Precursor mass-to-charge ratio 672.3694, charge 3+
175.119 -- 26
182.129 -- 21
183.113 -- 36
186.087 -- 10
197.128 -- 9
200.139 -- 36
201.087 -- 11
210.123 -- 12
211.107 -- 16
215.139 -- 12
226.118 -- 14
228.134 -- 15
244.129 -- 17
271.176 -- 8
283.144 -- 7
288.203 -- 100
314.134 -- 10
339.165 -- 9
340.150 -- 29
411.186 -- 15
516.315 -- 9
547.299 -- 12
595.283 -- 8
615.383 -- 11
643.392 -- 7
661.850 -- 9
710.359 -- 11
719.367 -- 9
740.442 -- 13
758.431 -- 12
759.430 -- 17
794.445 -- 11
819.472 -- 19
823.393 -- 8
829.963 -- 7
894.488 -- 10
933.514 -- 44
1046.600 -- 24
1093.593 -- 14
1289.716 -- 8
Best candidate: QVEAAGGIDKINGFVLDLR
Posterior probability: 99%
PTMs: none | Error: +0.8 ppm | Matched intensity: 68% | Species: Ruegeria pomeroyi | Neutral mass: 2014.086 Da | Stretches of unproven order: Q1-V2, A5-I8, D9-K10, G13-F14, L16-D17
What each peak is: y2 (288.203); y8 (933.514); a2 (200.139); b3-NH3 (340.150); y1 (175.119); y9 (1046.600); y7 (819.472); DK internal (244.129); b2-NH3 (211.107); b2 (228.134); b4-NH3 (411.186); b2-H2O (210.123); y5 (615.383); EA internal (201.087); y15²⁺ (794.445); AGG internal (186.087); y17²⁺ (894.488); y4 (516.315); b3-H2O (339.165); b9-H2O (823.393); y11 (1289.716); b7-H2O (595.283); y2-NH3 (271.176); y16²⁺ (829.963)

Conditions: Species listed for the study: Alteromonas macleodii and Ruegeria pomeroyi DSS-3. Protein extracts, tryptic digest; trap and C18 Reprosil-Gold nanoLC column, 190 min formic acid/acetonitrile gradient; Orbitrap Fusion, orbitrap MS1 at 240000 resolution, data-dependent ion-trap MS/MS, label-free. Sample conditions: strain: DSS-3; material: cells; medium: glucose + acetate. Protease for the digest: trypsin. The mass spectrometer used for acquisition was Orbitrap Fusion.